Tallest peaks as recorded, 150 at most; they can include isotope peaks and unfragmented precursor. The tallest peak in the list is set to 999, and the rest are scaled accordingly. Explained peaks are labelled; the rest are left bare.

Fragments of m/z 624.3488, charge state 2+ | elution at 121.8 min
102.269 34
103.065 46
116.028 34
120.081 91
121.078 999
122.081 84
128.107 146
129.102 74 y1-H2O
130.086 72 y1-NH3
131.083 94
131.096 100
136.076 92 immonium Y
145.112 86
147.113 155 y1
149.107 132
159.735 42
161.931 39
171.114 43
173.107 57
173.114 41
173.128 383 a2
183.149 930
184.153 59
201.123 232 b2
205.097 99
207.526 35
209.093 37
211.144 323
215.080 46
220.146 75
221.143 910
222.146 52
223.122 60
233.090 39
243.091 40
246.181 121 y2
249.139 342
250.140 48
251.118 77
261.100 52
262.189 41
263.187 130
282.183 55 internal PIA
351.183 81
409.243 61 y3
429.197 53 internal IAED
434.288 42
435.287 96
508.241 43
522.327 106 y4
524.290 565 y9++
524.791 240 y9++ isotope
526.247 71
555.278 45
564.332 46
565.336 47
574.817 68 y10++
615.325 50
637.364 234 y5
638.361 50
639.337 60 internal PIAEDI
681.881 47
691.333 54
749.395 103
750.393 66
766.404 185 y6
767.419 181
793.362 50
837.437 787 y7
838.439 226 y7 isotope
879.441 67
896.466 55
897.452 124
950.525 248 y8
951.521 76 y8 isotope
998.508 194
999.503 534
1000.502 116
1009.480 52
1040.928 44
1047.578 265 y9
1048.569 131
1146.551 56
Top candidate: VTPIAEDIYVK
ID confidence: 0.99
Modified residues: none
Formula: C58H94N12O18
Explained intensity: 36%
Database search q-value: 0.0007
Source protein: Uncharacterized protein (PHYPA_023596, A9SRQ5)
Neutral mass: 1246.683 Da
Order not fixed by the main ion series: none

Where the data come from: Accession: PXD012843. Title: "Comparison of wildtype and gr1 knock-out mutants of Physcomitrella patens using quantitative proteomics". The analysed material came from Physcomitrium patens. Sample conditions: material: protonema; treatment: high light; time: 1 h; mixed genotypes: wild type background (plastid roGFP2 sensor line) and gr1 knockout. Protein cleavage by trypsin. Peptides were fragmented with HCD and the spectra were recorded on Q Exactive.